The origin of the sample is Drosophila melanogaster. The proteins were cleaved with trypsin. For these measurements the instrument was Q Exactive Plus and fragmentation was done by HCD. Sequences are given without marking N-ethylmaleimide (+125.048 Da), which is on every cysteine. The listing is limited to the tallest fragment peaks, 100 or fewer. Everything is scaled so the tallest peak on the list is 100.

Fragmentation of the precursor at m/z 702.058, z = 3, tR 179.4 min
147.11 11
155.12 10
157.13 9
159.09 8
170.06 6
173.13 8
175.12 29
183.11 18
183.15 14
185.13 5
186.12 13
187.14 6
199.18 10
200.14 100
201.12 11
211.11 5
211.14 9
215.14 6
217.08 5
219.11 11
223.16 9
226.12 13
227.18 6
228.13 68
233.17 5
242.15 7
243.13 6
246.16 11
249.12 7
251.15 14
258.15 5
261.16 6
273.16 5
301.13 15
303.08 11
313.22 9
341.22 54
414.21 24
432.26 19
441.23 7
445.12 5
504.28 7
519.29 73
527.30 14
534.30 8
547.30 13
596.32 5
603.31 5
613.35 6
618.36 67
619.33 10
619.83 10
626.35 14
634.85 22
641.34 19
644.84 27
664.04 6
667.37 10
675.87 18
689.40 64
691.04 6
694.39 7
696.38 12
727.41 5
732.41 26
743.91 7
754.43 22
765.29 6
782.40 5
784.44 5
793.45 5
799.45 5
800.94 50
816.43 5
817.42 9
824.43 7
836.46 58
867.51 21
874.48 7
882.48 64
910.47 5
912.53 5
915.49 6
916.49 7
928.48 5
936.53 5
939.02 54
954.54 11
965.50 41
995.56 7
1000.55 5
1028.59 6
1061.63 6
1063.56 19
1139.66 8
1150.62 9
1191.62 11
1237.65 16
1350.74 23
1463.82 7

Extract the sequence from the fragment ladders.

For the precursor at m/z 702.058 in charge state 3+, the neutral mass is 2103.152 Da.

We read the y series from the C-terminus, starting from water plus a proton (19.018):
y1 175.12: +156.10 = R
y2 246.16: +71.04 = A
y4 432.26: +186.10 = perhaps S + V (order unknown)
y5 519.29: +87.03 = S
y6 618.36: +99.07 = V
y7 689.40: +71.04 = A
y8 836.46: +147.06 = F
y9 965.50: +129.04 = E
y11 1150.62: +185.12 = perhaps G + K (order unknown)
y12 1237.65: +87.03 = S
y13 1350.74: +113.09 = L/I
y14 1463.82: +113.08 = L/I
Interval from the last y ion to the full peptide (MH+): 640.34 = a gap (residues unknown)

Starting from a proton (1.007), the b series reads from the N-terminus:
b2 228.13: +227.12 = perhaps A + R, or L/I + N, or Q + V (order unknown)
b3 341.22: +113.09 = L/I
b4 504.28: +163.06 = Y
b5 641.34: +137.06 = H
b6 754.43: +113.09 = L/I
b7 867.51: +113.08 = L/I
b8 954.54: +87.03 = S
b10 1139.66: +185.12 = perhaps G + K (order unknown)

Putting the steps together: <227.12>LYHLLS<185.12>EFAVS<186.10>AR. This is not a full sequence. Any L could be I.

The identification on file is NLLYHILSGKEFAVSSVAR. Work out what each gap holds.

NL weighs 227.127, for the gap of 227.12.
GK weighs 185.116, for the gap of 185.12.
SV weighs 186.100, for the gap of 186.10.
The peptide's calculated mass is 2103.148 Da.

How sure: 99%
Explained peaks: 173.13: int(LS-CO); 175.12: y1; 183.11: int(LS-H2O); 186.12: int(GK); 199.18: int(LL-CO); 200.14: a2; 201.12: int(LS); 211.11: b2-NH3; 219.11: int(FA); 223.16: int(HI-CO); 227.18: int(LL); 228.13: b2; 246.16: y2; 251.15: int(HI); 258.15: int(KE); 273.16: int(SGK); 301.13: int(YH); 313.22: a3; 341.22: b3; 414.21: int(LYH); 432.26: y4; 504.28: b4; 519.29: y5; 527.30: int(LLYH); 547.30: y10++; 613.35: a5; 618.36: y6; 619.33: y12++; 619.83: y12++ isotope; 626.35: y17+++; 634.85: b11++; 641.34: b5; 664.04: y18+++; 675.87: y13++; 689.40: y7; 696.38: prec-NH3+++; 732.41: y14++; 743.91: b13++; 754.43: b6; 784.44: b14-H2O++; 793.45: b14++; 800.94: y15++; 836.46: y8; 867.51: b7; 882.48: y16++; 936.53: b8-H2O; 939.02: y17++; 954.54: b8; 965.50: y9; 995.56: y18++; 1139.66: b10; 1150.62: y11; 1237.65: y12; 1350.74: y13; 1463.82: y14